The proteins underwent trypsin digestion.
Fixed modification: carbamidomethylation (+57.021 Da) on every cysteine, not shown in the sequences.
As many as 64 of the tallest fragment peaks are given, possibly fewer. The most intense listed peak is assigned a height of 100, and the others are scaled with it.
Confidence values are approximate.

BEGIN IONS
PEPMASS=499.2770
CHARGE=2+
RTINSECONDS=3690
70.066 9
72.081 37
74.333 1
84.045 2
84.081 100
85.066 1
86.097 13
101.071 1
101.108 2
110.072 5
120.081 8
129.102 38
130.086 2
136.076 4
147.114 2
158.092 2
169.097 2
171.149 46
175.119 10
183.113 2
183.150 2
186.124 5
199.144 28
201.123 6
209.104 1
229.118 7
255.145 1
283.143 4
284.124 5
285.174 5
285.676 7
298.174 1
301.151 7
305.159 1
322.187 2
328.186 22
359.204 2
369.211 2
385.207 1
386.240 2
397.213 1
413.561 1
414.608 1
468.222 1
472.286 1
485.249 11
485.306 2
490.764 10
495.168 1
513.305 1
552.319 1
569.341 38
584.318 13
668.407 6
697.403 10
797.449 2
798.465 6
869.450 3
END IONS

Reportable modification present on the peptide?
Negative.

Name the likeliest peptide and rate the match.
KGDLVYFR
Assignment confidence: 99%
Could also be: none found

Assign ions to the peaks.
ion	m/z
immonium V	72.081
immonium K-NH3	84.081
immonium L/I	86.097
a1	101.108
immonium F	120.081
immonium Y	136.076
y1-NH3	158.092
b2-NH3	169.097
y1	175.119
b2	186.124
b3-H2O	283.143
b3-NH3	284.124
b3	301.151
y2-NH3	305.159
y2	322.187
internal GDLV	385.207
b4-NH3	397.213
y3-NH3	468.222
y3	485.249
a5	485.306
precursor-NH3++	490.764
b5	513.305
y4	584.318
y5	697.403
y7	869.450
Probable co-eluting peptide: VVEVPISPR/2 at m/z 498.30, with b2 199.144, b3 328.186, y3 359.204, y4 472.286, y5 569.341, y6 668.407, y7 797.449